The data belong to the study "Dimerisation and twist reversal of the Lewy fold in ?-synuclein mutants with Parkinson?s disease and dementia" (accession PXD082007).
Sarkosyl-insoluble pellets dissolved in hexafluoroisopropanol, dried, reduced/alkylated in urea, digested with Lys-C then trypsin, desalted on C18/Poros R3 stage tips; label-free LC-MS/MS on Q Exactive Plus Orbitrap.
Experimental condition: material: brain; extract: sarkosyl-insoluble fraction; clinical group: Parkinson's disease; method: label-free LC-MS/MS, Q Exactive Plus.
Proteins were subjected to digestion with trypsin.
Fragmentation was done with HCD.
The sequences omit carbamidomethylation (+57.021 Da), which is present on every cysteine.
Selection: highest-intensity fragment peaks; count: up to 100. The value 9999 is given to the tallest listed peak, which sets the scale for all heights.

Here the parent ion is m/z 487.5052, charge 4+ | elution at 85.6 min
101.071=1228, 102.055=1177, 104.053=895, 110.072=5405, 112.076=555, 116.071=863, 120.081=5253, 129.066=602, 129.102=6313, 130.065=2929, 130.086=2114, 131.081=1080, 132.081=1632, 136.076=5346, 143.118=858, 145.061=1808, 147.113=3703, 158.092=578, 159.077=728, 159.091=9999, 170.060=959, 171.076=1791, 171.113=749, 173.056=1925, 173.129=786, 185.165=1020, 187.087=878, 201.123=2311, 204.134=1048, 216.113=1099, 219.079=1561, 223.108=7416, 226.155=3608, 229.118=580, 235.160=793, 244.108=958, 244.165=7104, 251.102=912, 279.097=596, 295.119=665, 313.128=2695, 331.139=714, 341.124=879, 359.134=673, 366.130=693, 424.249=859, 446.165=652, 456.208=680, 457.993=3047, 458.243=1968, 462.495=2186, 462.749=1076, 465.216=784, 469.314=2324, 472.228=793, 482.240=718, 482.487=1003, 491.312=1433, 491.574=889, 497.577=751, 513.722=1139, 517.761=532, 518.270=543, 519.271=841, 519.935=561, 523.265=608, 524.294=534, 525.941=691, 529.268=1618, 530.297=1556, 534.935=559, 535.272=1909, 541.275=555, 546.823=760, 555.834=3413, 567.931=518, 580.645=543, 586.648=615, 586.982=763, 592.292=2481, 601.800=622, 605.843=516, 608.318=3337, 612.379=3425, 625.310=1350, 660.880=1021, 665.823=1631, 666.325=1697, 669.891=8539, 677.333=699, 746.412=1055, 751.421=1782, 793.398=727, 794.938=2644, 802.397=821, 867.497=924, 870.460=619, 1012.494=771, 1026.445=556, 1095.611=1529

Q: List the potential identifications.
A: N(deam)GWSYDIEERKVPKPK (confidence 0.98)

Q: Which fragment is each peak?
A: 147.113 y1, 244.165 y2, 469.314 y4, 235.160 y4^2, 491.312 y8^2, 555.834 y9^2, 612.379 y10^2, 669.891 y11^2, 751.421 y12^2, 794.938 y13^2, 530.297 y13^3, 173.056 b2, 359.134 b3, 446.165 b4, 129.102 y1-18, 130.086 y1-17, 226.155 y2-18, 660.880 y11-18^2, 341.124 b3-18, 145.061 a2, 331.139 a3, 366.130 int(SYD), 102.055 immonium E, 136.076 immonium Y, 159.091 immonium W